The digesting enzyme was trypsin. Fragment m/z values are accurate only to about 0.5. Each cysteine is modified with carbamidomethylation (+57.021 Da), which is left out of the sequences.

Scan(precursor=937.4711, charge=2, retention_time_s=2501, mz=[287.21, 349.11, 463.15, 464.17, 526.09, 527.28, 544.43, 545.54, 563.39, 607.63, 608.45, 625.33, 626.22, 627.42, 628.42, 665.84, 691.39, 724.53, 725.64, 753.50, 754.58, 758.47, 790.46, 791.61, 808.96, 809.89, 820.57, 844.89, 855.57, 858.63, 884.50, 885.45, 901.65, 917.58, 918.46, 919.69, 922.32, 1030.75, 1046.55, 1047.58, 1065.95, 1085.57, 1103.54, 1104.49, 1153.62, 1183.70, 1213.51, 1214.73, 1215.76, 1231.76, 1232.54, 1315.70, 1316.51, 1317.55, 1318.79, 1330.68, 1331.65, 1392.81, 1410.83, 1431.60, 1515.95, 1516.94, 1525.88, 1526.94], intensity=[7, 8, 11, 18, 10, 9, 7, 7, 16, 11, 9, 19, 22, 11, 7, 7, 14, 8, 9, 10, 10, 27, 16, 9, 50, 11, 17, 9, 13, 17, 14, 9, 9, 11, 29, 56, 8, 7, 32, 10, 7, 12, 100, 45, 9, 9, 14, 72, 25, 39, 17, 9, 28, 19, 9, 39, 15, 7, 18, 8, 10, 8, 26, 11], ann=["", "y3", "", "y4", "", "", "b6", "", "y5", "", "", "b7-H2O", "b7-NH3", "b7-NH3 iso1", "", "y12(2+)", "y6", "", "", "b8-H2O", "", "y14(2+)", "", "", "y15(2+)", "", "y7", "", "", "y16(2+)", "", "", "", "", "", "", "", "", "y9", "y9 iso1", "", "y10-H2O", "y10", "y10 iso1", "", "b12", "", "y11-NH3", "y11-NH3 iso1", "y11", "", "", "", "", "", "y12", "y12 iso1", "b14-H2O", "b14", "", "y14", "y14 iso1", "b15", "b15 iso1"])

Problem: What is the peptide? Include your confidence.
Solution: GTVTGQVQGPEEKVDAMK
Estimated confidence: very high
Other candidates: none found

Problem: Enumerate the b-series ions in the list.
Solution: b6, b12, b14 and b15.

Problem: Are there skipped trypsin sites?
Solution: 1: after K13.

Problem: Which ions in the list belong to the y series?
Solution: y3, y4, y5, y6, y7, y9, y10, y11, y12, y14, y15 and y16.

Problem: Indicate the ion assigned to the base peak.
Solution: Ion y10 is the peak at m/z 1103.54: the last 10 residues (GPEEKVDAMK), charge 1+.